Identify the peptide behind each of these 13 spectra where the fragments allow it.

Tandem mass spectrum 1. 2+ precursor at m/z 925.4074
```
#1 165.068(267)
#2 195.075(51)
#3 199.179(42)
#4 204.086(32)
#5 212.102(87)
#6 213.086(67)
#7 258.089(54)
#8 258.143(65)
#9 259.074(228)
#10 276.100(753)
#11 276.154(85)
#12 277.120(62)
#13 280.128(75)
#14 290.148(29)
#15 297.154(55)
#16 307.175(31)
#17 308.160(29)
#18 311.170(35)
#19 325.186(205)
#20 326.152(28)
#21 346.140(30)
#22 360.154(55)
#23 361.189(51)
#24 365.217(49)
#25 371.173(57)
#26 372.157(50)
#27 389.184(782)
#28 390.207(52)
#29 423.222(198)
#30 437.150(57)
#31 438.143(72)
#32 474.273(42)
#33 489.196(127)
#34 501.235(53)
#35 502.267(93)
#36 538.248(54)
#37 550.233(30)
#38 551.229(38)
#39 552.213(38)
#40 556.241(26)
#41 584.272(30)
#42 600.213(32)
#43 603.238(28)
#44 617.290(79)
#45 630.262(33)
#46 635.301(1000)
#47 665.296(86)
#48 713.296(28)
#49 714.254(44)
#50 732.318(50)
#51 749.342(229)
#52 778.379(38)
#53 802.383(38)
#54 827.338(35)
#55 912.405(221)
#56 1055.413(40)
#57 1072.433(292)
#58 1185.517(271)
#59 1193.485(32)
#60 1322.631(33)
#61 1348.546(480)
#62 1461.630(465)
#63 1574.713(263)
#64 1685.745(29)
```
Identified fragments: b2-CH4SO+ 212.10 | PD internal 213.09 | b2-H2O+ 258.09 | y2-H2O+ 258.14 | b2-NH3+ 259.07 | b2+ 276.10 | y2+ 276.15 | IM[+31.9898] internal 277.12 | b3-CH4SO+ 325.19 | PDF internal 360.15 | a3+ 361.19 | b3-H2O+ 371.17 | b3-NH3+ 372.16 | b3+ 389.18 | LIM[+31.9898] internal 390.21 | y3+ 423.22 | M[+31.9898]LC[+57.0215] internal 437.15 | C[+57.0215]YN internal 438.14 | a4+ 474.27 | PDFE internal 489.20 | b4+ 502.27 | y4+ 538.25 | IM[+31.9898]LC[+57.0215] internal 550.23 | LC[+57.0215]YN internal 551.23 | M[+31.9898]LC[+57.0215]Y internal 600.21 | y5-H2O+ 617.29 | y5+ 635.30 | b5+ 665.30 | y6-NH3+ 732.32 | y6+ 749.34 | b6+ 778.38 | y7+ 912.41 | y8-NH3+ 1055.41 | y8+ 1072.43 | y9+ 1185.52 | y10+ 1348.55 | y11+ 1461.63 | y12+ 1574.71 | y13-NH3+ 1685.75
Leading candidate: M[+15.9949]QLIM[+31.9898]LC[+57.0215]YNPDFEK, 90%
Backbone bonds with an ion: 11 of 13
Species: Mus musculus

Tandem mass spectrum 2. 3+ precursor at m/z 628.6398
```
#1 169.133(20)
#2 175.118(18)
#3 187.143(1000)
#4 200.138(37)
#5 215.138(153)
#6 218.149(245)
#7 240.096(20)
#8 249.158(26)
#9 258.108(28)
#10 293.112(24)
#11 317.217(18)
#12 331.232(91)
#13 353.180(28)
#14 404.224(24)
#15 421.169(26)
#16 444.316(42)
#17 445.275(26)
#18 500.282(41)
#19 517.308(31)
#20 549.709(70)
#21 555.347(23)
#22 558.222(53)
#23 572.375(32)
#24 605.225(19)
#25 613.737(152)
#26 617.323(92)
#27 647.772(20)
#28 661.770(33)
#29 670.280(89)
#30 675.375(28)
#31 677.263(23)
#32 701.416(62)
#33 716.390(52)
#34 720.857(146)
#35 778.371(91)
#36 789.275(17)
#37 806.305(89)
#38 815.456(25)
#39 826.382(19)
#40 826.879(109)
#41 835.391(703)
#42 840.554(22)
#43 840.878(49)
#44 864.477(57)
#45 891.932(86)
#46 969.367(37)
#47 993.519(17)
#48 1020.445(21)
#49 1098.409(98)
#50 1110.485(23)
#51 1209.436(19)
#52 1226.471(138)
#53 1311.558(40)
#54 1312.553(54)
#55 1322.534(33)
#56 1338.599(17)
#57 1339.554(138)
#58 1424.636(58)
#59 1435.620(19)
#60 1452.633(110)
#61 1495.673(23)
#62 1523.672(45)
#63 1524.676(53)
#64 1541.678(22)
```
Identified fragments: a2+ 187.14 | y2-H2O+ 200.14 | b2+ 215.14 | y2+ 218.15 | QE-H2O internal 240.10 | QE internal 258.11 | EY internal 293.11 | y3+ 331.23 | QEY internal 421.17 | y4+ 444.32 | y5-NH3+ 555.35 | y5+ 572.38 | b10-H2O++ 647.77 | y6+ 701.42 | y11++ 720.86 | y12++ 778.37 | y13-H2O++ 826.38 | y13-NH3++ 826.88 | y13++ 835.39 | y7+ 864.48 | y14++ 891.93 | y8+ 993.52 | b8+ 1020.45
Leading candidate: TLNDM[+31.9898]RQEYEQLIAK, 85%
Backbone bonds with an ion: 11 of 14
Species: Homo sapiens

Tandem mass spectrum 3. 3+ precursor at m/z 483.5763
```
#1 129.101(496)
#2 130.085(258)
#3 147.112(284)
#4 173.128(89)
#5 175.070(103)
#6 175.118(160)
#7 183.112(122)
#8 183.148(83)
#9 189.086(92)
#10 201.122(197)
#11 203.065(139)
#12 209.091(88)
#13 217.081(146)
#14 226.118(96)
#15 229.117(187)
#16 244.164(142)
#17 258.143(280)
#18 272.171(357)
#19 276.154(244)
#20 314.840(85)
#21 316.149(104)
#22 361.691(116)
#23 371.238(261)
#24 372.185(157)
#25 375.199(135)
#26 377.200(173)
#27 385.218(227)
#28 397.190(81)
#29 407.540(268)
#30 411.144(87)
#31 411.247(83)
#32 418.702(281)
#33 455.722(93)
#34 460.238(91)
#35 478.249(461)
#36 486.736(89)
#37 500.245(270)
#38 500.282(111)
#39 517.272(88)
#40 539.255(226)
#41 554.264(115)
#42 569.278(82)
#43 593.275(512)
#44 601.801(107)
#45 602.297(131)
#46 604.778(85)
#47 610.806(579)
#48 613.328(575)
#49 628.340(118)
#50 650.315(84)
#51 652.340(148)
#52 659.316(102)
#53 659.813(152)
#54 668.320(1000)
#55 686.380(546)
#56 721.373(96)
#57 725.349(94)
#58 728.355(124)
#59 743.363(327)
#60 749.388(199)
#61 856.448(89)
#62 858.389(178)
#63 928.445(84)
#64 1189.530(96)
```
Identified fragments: y1-H2O+ 129.10 | y1-NH3+ 130.09 | y1+ 147.11 | DT-CO internal 189.09 | a2+ 201.12 | DT internal 217.08 | b2+ 229.12 | y2-H2O+ 258.14 | y2+ 276.15 | y3+ 377.20 | DLR internal 385.22 | y10+++ 407.54 | y7++ 418.70 | y4-H2O+ 460.24 | y4+ 478.25 | DLRD internal 500.25 | y9++ 554.26 | y5+ 593.28 | y10-H2O++ 601.80 | y10-NH3++ 602.30 | y10++ 610.81 | b5+ 613.33 | y11-H2O++ 659.32 | y11-NH3++ 659.81 | y11++ 668.32 | y6+ 721.37 | b6+ 728.36 | b7+ 856.45
Leading candidate: LDLRDDKDTTEK, 75%

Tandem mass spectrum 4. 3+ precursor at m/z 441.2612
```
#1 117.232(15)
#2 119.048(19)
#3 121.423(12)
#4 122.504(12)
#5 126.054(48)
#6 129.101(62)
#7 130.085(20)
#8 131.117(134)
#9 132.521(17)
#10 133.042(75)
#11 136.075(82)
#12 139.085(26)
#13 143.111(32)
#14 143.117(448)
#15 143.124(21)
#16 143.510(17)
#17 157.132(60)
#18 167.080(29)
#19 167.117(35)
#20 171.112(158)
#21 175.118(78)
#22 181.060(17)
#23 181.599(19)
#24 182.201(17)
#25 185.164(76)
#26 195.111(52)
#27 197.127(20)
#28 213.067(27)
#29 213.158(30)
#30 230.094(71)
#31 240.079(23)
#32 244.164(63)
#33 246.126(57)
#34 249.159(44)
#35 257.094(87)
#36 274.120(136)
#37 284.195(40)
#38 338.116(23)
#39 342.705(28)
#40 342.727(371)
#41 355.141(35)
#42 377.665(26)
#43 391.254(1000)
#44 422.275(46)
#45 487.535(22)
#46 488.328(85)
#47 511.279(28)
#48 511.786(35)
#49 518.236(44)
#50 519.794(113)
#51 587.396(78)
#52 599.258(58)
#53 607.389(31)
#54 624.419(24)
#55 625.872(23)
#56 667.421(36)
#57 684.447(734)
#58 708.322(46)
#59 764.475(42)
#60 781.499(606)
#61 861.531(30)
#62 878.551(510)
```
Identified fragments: immonium C(cam) 133.04 | a2+ 143.12 | PP-CO internal 167.12 | b2+ 171.11 | y1+ 175.12 | VL-CO internal 185.16 | PP internal 195.11 | PV internal 197.13 | VL internal 213.16 | LC[+57.0215]-CO internal 246.13 | LC[+57.0215] internal 274.12 | b3+ 284.20 | y5++ 342.73 | C[+57.0215]PP internal 355.14 | y6++ 391.25 | y3+ 488.33 | y8-NH3++ 511.28 | y8++ 519.79 | y4+ 587.40 | PPVK[+57.0215]K internal 607.39 | y10++ 625.87 | y5-NH3+ 667.42 | y5+ 684.45 | y6-NH3+ 764.48 | y6+ 781.50 | y7-NH3+ 861.53 | y7+ 878.55
Leading candidate: AVLC[+57.0215]PPPVK[+57.0215]KR, 35% or AVLC[+57.0215]PPPVKK[+57.0215]R, 35%
The site of the modification is ambiguous.

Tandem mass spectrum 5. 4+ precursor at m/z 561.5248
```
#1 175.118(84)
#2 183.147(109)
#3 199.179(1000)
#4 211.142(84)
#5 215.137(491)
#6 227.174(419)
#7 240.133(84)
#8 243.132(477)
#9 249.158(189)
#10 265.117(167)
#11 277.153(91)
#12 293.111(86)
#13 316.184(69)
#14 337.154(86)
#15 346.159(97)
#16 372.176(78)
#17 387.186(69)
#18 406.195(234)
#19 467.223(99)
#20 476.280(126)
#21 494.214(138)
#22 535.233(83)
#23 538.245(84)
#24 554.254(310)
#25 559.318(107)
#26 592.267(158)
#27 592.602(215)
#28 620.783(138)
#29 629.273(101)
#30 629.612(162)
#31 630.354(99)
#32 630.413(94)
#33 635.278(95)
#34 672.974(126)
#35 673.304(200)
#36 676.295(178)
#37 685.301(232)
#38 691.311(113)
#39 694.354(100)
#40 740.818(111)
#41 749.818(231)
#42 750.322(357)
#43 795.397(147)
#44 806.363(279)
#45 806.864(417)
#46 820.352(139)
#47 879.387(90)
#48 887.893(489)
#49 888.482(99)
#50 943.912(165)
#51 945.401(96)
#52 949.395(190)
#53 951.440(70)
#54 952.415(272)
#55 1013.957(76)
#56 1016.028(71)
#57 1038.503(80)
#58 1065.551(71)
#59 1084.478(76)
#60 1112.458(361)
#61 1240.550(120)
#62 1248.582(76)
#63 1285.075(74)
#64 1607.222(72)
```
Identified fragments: y1+ 175.12 | a2+ 199.18 | LE-CO internal 215.14 | b2+ 227.17 | LE internal 243.13 | YL-CO internal 249.16 | EY-CO internal 265.12 | YL internal 277.15 | EY internal 293.11 | y5-H2O++ 337.15 | y5++ 346.16 | LEE internal 372.18 | EEK internal 387.19 | LEY internal 406.20 | y3+ 467.22 | EYLE internal 535.23 | y4+ 554.25 | y13+++ 592.27 | y13+++ iso1 592.60 | y9++ 620.78 | y14+++ 635.28 | y15+++ 672.97 | y5-H2O+ 673.30 | y10-H2O++ 676.30 | y10++ 685.30 | y5+ 691.31 | y11-H2O++ 740.82 | y11++ 749.82 | y11++ iso1 750.32 | y12++ 806.36 | y12++ iso1 806.86 | y6+ 820.35 | y13-NH3++ 879.39 | y13++ 887.89 | y7+ 949.40 | y14++ 952.42 | y8+ 1112.46 | y9+ 1240.55
Leading candidate: LLLEYLEEKYEEHSYER, 75%

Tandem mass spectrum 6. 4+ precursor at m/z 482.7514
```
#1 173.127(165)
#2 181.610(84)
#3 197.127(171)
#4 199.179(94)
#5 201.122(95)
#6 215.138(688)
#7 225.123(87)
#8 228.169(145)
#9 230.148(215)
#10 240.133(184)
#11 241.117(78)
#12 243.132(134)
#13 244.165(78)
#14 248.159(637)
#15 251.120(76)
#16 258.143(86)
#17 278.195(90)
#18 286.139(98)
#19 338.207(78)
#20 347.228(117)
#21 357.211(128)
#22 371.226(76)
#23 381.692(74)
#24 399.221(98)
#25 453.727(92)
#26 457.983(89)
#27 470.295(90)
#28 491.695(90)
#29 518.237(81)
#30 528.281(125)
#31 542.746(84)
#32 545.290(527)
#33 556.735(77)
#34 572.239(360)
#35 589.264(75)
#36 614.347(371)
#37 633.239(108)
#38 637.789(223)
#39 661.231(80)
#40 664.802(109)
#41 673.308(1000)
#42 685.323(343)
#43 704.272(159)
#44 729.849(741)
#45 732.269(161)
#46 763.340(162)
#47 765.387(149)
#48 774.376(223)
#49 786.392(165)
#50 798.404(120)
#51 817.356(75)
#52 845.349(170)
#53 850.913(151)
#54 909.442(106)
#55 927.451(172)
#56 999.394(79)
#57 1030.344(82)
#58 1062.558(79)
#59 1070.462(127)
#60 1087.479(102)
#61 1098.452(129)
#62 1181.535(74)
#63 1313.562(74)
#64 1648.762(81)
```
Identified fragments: b2+ 228.17 | y2-H2O+ 230.15 | y2+ 248.16 | y3+ 347.23 | b3+ 357.21 | KEL internal 371.23 | y16++++ 457.98 | b4+ 470.30 | y6+ 614.35 | y11++ 637.79 | y12++ 673.31 | y13++ 729.85 | y7+ 774.38 | y14++ 786.39 | y15++ 850.91
Leading candidate: VKELLANRDDC[+57.0215]PST[-18.0106]VTK, 50% or VKELLANRDDC[+57.0215]PS[-18.0106]TVTK, 40%
The site of the modification is ambiguous.
Species: Mus musculus

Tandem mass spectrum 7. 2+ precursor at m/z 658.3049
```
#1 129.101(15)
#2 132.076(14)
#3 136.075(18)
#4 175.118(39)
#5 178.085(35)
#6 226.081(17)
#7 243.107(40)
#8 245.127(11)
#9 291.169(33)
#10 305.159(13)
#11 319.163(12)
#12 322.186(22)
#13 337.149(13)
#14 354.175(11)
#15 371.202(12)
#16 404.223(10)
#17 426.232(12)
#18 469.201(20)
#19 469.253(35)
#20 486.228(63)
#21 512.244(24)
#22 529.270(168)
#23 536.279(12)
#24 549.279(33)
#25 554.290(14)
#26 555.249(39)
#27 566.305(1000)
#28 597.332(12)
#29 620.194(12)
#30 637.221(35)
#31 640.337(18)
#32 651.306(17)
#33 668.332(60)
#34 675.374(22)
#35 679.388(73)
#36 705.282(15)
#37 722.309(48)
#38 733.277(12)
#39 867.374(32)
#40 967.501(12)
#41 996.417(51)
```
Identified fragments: y1+ 175.12 | b2-NH3+ 226.08 | b2+ 243.11 | PF internal 245.13 | y2-NH3+ 305.16 | y2+ 322.19 | b3-NH3+ 354.18 | b3+ 371.20 | b4-NH3+ 469.20 | y3+ 469.25 | b4+ 486.23 | y4-NH3+ 549.28 | y4+ 566.31 | b5-NH3+ 620.19 | b5+ 637.22 | y5+ 679.39 | b6-NH3+ 733.28
Leading candidate: NQKDC[+47.9847]IPFFR, 90%
Backbone bonds with an ion: 8 of 9
Species: Mus musculus

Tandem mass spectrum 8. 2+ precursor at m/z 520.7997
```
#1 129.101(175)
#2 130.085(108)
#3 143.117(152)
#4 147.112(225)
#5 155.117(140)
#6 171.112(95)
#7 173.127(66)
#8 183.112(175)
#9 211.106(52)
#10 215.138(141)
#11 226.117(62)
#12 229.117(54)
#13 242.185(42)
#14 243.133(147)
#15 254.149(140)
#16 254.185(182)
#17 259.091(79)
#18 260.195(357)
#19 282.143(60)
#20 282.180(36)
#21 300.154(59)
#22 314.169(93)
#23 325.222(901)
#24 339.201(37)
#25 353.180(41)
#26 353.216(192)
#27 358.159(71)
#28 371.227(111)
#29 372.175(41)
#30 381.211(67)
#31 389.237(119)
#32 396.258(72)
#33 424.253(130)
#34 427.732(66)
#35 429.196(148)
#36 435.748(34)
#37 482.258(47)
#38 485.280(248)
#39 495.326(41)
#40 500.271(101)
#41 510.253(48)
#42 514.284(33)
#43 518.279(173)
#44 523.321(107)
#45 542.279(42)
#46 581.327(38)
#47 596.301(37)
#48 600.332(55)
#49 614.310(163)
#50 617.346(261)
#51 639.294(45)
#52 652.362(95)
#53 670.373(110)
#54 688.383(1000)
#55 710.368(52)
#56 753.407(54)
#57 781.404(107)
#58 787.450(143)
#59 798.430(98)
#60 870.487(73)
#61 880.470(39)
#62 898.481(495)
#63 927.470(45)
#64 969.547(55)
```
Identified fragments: -
Leading candidate: no reliable match

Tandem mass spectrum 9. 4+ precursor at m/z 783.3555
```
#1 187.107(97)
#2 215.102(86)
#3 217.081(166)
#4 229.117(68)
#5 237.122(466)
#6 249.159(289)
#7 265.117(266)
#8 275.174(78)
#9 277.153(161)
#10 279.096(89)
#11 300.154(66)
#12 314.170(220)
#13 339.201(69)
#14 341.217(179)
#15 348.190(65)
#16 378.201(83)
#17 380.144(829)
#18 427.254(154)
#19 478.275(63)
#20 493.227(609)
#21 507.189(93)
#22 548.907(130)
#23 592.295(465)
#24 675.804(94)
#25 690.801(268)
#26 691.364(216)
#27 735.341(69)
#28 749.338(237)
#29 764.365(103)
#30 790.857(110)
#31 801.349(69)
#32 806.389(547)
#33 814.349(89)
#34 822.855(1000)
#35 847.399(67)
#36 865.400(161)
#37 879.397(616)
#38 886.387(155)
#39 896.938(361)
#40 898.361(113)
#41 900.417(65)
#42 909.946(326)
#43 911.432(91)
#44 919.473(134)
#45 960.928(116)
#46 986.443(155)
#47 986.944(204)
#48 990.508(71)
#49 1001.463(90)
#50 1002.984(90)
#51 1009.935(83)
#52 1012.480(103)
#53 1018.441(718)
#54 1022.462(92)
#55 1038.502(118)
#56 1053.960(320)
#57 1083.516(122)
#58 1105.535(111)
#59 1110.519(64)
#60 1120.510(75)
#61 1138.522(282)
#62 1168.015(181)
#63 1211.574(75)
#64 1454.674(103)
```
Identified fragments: -
Leading candidate: none found

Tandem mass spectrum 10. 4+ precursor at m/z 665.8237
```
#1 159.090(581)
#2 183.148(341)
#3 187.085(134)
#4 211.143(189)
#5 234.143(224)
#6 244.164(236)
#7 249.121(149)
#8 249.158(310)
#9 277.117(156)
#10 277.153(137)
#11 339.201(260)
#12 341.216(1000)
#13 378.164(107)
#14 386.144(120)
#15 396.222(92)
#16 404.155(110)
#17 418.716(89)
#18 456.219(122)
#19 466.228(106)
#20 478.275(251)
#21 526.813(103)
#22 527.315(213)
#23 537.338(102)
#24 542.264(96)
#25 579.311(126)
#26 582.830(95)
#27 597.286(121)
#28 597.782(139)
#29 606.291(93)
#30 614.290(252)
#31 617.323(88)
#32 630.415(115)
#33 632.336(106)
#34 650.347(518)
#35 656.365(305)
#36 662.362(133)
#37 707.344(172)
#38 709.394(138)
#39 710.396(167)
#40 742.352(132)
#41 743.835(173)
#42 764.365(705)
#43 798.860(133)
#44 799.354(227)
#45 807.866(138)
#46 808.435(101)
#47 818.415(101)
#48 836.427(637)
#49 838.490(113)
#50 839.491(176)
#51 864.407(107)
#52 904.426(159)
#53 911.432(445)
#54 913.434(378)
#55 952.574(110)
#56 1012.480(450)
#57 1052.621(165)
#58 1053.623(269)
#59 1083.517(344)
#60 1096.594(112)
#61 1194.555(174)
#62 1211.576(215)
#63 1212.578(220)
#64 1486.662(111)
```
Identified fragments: immonium W 159.09 | PL-CO internal 183.15 | PL internal 211.14 | y2+ 244.16 | TF internal 249.12 | YI-CO internal 249.16 | YI internal 277.15 | PLQ internal 339.20 | y3+ 341.22 | PLQG internal 396.22 | QGW[+31.9898] internal 404.16 | b7++ 418.72 | y9++ 456.22 | b4+ 466.23 | y4+ 478.28 | y11++ 542.26 | b5+ 579.31 | y12-H2O++ 597.29 | y12-NH3++ 597.78 | y12++ 606.29 | PLQGW[+31.9898] internal 614.29 | b6-H2O+ 632.34 | b6+ 650.35 | y7+ 707.34 | PLQGW[+31.9898]Q internal 742.35 | y14++ 743.84 | y8+ 764.37 | y15-H2O++ 798.86 | y15-NH3++ 799.35 | y15++ 807.87 | a7+ 808.44 | b7-H2O+ 818.42 | b7+ 836.43 | y16++ 864.41 | y17-NH3++ 904.43 | y9+ 911.43 | y10+ 1012.48 | y11+ 1083.52 | y12-NH3+ 1194.56 | y12+ 1211.58 | y12+ iso1 1212.58 | y14+ 1486.66
Leading candidate: SSKYIAWPLQGW[+31.9898]QATFGGGDHPPK, 90%
Backbone bonds with an ion: 16 of 23
Species: Schistosoma japonicum

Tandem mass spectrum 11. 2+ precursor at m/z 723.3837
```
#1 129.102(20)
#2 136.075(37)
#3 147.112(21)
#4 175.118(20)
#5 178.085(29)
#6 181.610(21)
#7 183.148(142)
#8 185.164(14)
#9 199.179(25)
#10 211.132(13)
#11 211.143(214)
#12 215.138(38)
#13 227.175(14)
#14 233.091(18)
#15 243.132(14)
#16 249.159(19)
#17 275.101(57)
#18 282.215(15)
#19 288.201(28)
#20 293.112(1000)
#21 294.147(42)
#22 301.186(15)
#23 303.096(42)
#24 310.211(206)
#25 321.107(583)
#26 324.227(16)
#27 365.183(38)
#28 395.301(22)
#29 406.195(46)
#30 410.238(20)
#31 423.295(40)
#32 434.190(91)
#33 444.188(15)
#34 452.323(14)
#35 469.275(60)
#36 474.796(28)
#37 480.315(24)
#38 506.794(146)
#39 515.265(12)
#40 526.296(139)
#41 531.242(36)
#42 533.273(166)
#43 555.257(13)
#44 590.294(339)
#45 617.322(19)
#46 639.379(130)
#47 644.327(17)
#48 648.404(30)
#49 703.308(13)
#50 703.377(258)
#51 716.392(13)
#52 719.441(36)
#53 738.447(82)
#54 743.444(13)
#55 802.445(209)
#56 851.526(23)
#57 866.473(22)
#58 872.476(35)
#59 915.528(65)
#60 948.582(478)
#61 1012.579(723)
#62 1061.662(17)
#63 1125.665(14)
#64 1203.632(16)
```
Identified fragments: y1-H2O+ 129.10 | immonium Y 136.08 | y1+ 147.11 | LP-CO internal 183.15 | LP internal 211.14 | a2+ 293.11 | y2+ 294.15 | y3-CH4SO+ 301.19 | b2-H2O+ 303.10 | PLV internal 310.21 | b2+ 321.11 | LPL internal 324.23 | y3+ 365.18 | a3+ 406.20 | LPLV internal 423.30 | b3+ 434.19 | y5-CH4SO+ 469.28 | y10-CH4SO++ 474.80 | PLVLG internal 480.32 | y10++ 506.79 | y6-CH4SO+ 526.30 | b4+ 531.24 | y5+ 533.27 | y6+ 590.29 | y7-CH4SO+ 639.38 | b5+ 644.33 | y7+ 703.38 | y8-CH4SO+ 738.45 | y8+ 802.45 | y9-CH4SO+ 851.53 | y9+ 915.53 | y10-CH4SO+ 948.58 | y10+ 1012.58 | y11-CH4SO+ 1061.66 | y11+ 1125.67
Leading candidate: [+42.0106]-DYLPLVLGPAAM[+15.9949]K, 80%

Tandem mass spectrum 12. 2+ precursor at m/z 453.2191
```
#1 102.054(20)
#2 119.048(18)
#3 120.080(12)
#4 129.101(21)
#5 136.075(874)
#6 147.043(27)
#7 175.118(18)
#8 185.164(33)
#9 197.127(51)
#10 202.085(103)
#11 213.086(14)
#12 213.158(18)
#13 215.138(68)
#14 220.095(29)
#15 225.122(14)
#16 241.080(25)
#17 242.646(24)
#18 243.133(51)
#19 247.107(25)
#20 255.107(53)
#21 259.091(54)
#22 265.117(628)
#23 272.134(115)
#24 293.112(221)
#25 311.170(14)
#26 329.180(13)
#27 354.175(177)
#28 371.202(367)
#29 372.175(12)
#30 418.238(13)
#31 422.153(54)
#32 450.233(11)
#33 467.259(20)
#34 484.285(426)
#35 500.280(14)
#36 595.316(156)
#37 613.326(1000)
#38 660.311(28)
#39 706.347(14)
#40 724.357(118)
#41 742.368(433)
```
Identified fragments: immonium E 102.05 | immonium Y 136.08 | y1+ 175.12 | IV-CO internal 185.16 | IV internal 213.16 | EI-CO internal 215.14 | EI-H2O internal 225.12 | EE-H2O internal 241.08 | y4++ 242.65 | EI internal 243.13 | y2-NH3+ 255.11 | EE internal 259.09 | a2+ 265.12 | y2+ 272.13 | b2+ 293.11 | y3-NH3+ 354.18 | y3+ 371.20 | EEI internal 372.18 | b3+ 422.15 | y4-NH3+ 467.26 | y4+ 484.29 | y5-H2O+ 595.32 | y5+ 613.33 | y6-H2O+ 724.36 | y6+ 742.37
Leading candidate: YEEIVD[-18.0106]R, 90%
Backbone bonds with an ion: 6 of 6

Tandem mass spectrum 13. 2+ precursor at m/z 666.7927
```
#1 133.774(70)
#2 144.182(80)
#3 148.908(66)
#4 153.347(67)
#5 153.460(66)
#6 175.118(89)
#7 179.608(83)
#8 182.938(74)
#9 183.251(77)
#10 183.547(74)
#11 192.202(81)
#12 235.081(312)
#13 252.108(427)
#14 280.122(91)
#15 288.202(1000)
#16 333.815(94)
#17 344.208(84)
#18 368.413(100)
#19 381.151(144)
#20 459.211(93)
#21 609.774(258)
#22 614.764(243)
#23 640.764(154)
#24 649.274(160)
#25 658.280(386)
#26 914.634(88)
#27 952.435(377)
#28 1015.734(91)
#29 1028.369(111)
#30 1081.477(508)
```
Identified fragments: y1+ 175.12 | b2-NH3+ 235.08 | b2+ 252.11 | y2+ 288.20 | b3+ 381.15 | y9++ 609.77 | precursor-NH3++ 658.28 | y7+ 952.44 | y8+ 1081.48
Leading candidate: NHEEEM[+31.9898]KDLR, 85%
Backbone bonds with an ion: 5 of 9
Species: Homo sapiens

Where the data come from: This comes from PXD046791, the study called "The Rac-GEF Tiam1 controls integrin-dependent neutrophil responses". Species sampled: Mus musculus. The sample: material: neutrophils; treatment: fMLP; bait GST-Rac1-G15A; extract: GST-Rac1-G15A pull-down, high-pH reversed-phase fractions. enzyme=trypsin. Which instrument and fragmentation? Orbitrap Fusion Lumos and HCD.